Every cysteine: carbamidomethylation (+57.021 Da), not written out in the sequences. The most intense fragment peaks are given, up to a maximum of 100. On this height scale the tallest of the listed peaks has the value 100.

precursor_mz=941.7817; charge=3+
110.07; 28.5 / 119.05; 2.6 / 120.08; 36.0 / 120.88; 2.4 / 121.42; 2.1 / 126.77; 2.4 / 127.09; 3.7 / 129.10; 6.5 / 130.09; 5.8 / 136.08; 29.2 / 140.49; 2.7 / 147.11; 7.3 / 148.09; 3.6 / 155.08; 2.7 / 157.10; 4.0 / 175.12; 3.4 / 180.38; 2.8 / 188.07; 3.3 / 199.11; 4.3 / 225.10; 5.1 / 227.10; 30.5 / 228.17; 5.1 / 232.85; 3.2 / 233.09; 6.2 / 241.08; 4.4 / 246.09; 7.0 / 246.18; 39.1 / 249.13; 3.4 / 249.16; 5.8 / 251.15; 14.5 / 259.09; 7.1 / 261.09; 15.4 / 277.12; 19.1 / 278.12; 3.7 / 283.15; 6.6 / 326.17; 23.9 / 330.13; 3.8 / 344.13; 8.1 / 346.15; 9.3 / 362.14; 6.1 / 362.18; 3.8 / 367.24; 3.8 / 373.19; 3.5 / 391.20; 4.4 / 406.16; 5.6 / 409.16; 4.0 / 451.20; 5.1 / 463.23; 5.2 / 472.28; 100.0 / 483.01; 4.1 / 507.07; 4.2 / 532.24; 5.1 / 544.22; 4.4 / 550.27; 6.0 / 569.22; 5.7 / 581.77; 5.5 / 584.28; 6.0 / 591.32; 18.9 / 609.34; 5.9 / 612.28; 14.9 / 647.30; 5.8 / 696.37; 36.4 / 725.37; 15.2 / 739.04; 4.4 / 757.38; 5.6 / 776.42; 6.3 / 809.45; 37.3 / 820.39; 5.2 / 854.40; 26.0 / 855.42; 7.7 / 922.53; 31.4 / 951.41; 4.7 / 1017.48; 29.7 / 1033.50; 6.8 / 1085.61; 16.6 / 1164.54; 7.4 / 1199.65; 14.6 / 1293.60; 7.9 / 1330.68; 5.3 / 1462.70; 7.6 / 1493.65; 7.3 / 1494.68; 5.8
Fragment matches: 110.07 [imm H], 120.08 [imm F], 129.10 [y1-H2O], 130.09 [y1-NH3], 136.08 [imm Y], 147.11 [y1], 199.11 [int PE-CO], 225.10 [int SH], 227.10 [int PE], 228.17 [y2-H2O], 233.09 [a2], 241.08 [int EE-H2O], 246.09 [int MN], 246.18 [y2], 251.15 [int LH], 259.09 [int EE], 261.09 [b2], 277.12 [int FE], 278.12 [int NY], 326.17 [int PEV], 330.13 [int EEA], 344.13 [b3-H2O], 362.14 [b3], 391.20 [int NYL], 406.16 [int FEE], 463.23 [int HPEV], 472.28 [y4], 569.22 [int EYFE], 591.32 [y5-H2O], 609.34 [y5], 612.28 [b5], 647.30 [b10(2+)], 696.37 [y6], 725.37 [b6], 757.38 [y13-NH3(2+)], 809.45 [y7], 854.40 [b7], 922.53 [y8], 951.41 [b15(2+)], 1017.48 [b8], 1085.61 [y9], 1164.54 [b9], 1199.65 [y10], 1330.68 [y11], 1493.65 [b12]
Ranking:
1) METLHLEYFEEAMNYLLSHPEVK, 0.99
Modifications: none
Chemical formula: C128H191N29O39S2
Precursor mass error: -2.2 ppm
Bonds covered: 18 of 22
Organism: Homo sapiens
Observed mass: 2822.323 Da

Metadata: Species of origin: Homo sapiens. Peptide fragmentation: HCD.